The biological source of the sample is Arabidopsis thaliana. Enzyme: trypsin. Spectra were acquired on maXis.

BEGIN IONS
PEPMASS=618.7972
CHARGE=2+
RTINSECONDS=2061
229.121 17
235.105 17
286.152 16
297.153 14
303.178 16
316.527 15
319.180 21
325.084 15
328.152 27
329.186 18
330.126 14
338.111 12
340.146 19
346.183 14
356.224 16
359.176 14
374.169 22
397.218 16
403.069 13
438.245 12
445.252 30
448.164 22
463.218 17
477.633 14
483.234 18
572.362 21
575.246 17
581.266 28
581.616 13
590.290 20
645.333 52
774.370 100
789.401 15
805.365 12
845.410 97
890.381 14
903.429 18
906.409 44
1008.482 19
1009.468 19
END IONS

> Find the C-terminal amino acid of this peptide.
Arginine (R)

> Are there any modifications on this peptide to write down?
Modifications to report: none.

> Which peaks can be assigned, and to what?
303.18: y(2); 445.25: y(4); 645.33: y(6); 774.37: y(7); 845.41: y(8); 1008.48: y(9); 229.12: b(2); 463.22: b(4); 286.15: y(2)-NH3; 374.17: b(3)-H2O

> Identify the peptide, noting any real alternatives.
DLYAEEAAAQR
How sure: near certain, 99%

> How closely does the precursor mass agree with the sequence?
+1.3 ppm, based on a calculated m/z of 618.7964.

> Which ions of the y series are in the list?
y2, y4, y6, y7, y8 and y9.

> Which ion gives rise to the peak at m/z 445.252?
Ion y(4) is the peak at m/z 445.252: the last 4 residues (AAQR), charge 1+.

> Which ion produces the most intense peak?
m/z 774.370 is due to y(7), that is, the last 7 residues (EEAAAQR), charge 1+.